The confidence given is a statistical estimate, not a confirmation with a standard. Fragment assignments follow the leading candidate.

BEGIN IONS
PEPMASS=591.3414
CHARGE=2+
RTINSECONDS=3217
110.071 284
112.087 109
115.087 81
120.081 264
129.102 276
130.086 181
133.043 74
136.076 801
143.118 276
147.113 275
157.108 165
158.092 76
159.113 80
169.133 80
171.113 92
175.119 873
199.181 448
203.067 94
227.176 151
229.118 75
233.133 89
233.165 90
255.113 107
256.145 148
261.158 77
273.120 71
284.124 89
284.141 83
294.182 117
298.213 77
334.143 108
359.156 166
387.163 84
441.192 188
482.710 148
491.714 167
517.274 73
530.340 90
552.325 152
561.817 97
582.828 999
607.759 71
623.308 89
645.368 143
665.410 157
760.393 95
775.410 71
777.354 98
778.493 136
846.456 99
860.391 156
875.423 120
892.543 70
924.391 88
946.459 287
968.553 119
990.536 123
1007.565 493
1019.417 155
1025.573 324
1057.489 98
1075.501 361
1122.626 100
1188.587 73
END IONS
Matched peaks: 175.119 [y1], 517.274 [y4], 968.553 [y8], 1025.573 [y9], 552.325 [b5], 665.410 [b6], 778.493 [b7], 892.543 [b8], 1007.565 [b9], 157.108 [y1-H2O], 158.092 [y1-NH3], 273.120 [y2-NH3], 387.163 [y3-NH3], 990.536 [b9-NH3], 582.828 [prec-NH3++], 112.087 [imm(R-NH3)]
Likeliest peptide: RGPLQLLNDR, confident, 99%
Elemental formula: C50H88N18O15 | Calculated mass: 1180.6677 Da | Intensity explained: 35% | Backbone bonds with an ion: 7 of 9 | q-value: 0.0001 | Neutral mass: 1180.668 Da | Order taken from the database: P3-Q5

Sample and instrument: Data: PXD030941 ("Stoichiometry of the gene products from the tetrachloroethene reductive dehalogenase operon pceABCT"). The analysed material came from Dehalobacter restrictus. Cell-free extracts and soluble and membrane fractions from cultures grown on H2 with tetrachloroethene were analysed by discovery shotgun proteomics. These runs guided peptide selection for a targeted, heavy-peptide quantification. Digestion protease: trypsin. Spectra were recorded on Orbitrap Exploris 480 using HCD fragmentation.